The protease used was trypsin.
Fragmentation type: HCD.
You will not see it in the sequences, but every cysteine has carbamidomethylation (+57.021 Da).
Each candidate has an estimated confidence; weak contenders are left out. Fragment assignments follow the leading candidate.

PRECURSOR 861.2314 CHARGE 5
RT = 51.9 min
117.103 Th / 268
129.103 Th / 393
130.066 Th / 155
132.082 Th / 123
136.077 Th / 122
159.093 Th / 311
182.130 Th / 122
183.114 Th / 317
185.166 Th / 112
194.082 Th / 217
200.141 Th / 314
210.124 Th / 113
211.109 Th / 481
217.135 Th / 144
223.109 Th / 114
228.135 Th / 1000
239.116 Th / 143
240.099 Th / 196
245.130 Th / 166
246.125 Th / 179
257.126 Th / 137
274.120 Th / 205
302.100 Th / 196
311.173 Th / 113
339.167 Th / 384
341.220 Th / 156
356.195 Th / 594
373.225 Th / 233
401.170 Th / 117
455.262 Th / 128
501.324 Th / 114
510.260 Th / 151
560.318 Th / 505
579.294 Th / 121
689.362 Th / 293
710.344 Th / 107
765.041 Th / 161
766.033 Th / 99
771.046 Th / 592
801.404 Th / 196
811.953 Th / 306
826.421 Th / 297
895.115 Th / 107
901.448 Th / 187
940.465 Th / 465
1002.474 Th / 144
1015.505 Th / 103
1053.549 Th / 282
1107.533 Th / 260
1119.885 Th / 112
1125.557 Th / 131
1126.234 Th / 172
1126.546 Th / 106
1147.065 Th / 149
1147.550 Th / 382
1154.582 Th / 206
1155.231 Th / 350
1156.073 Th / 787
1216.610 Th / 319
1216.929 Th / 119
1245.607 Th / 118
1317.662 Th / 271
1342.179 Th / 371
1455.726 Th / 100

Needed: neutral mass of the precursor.
4301.121 Da, where the mass equals 5 times (m/z − 1.00728).

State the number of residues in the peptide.
The peptide has 37 residues.

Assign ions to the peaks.
immonium Y: 136.077
immonium W: 159.093
a2: 200.141
b2-H2O: 210.124
b2-NH3: 211.109
b2: 228.135
int(HT): 239.116
y2-NH3: 245.130
int(SW-CO): 246.125
int(QQ): 257.126
int(SW): 274.120
int(GED): 302.100
b3-NH3: 339.167
int(QVL): 341.220
b3: 356.195
int(KPF): 373.225
int(GEDV): 401.170
b4: 455.262
int(KPFK): 501.324
int(PPLSD): 510.260
y5: 560.318
y6: 689.362
y20+++: 771.046
y13++: 801.404
y7: 826.421
y23+++: 895.115
y15++: 901.448
y8: 940.465
y17++: 1002.474
y9: 1053.549
y19++: 1107.533
y29+++: 1125.557
y20-H2O++: 1147.065
y20-NH3++: 1147.550
y30+++: 1154.582
y20++: 1156.073
y10: 1216.610
y32+++: 1245.607
y11: 1317.662
y23++: 1342.179

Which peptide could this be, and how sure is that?
#1 VQQVLSWSYGEDVKPFKPPLSDAEFHTYLNHEGQLSR (confidence 0.99)

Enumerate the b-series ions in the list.
b2, b3 and b4.

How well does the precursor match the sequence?
We calculate m/z 861.2309, so the error is +0.6 ppm.